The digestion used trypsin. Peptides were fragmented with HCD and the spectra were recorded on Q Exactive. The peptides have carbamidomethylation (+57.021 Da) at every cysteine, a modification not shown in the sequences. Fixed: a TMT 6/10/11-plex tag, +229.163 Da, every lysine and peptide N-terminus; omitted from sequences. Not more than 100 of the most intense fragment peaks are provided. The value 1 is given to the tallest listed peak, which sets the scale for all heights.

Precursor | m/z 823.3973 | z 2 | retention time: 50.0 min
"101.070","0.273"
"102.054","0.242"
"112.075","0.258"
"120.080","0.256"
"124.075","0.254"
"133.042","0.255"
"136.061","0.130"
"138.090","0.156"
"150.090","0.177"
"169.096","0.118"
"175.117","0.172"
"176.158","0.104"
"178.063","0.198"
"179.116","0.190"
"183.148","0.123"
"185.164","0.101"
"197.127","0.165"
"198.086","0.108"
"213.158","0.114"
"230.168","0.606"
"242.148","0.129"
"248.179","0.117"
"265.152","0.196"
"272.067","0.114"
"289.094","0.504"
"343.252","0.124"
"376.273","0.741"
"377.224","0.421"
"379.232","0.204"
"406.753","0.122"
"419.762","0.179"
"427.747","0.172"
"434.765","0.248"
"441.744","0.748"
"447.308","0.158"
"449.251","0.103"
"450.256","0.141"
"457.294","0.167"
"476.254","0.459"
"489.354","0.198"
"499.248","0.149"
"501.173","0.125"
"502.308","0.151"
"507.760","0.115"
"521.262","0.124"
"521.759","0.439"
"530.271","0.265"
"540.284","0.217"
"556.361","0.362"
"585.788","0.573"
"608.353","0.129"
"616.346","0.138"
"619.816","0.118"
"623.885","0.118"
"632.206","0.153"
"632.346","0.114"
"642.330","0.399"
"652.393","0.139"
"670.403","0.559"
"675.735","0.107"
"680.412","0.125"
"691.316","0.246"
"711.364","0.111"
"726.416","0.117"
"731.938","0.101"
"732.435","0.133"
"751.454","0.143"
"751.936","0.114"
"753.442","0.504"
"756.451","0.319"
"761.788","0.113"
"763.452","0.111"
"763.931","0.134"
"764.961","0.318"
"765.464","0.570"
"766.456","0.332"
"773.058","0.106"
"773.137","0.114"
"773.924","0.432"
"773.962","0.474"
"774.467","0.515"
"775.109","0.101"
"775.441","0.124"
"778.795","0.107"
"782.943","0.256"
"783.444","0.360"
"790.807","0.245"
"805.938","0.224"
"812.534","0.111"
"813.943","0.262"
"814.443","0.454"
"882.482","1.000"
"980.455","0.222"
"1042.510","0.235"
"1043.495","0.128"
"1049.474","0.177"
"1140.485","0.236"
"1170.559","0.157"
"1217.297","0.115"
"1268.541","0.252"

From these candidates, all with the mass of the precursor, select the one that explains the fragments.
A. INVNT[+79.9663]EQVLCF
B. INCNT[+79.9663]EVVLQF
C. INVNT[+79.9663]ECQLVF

The peptide is INVNT[+79.9663]ECQLVF (C). Count the b and y ions that match: 5 for A, 3 for B and 8 for C.

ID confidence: 99%
Peaks accounted for: 265.15 -> y2 +VF | 343.25 -> b1 +I | 457.29 -> b2 +N | 556.36 -> b3 +V | 670.40 -> b4 +N | 980.46 -> b6 +T[+79.9663]E | 1140.49 -> b7 +C | 1268.54 -> b8 +Q | 652.39 -> b4-18 | 753.44 -> b5-98 | 882.48 -> b6-98 | 1042.51 -> b7-98 | 1170.56 -> b8-98 | 101.07 -> imm Q | 102.05 -> imm E | 120.08 -> imm F | 133.04 -> imm C(cam) | 230.17 -> intact tag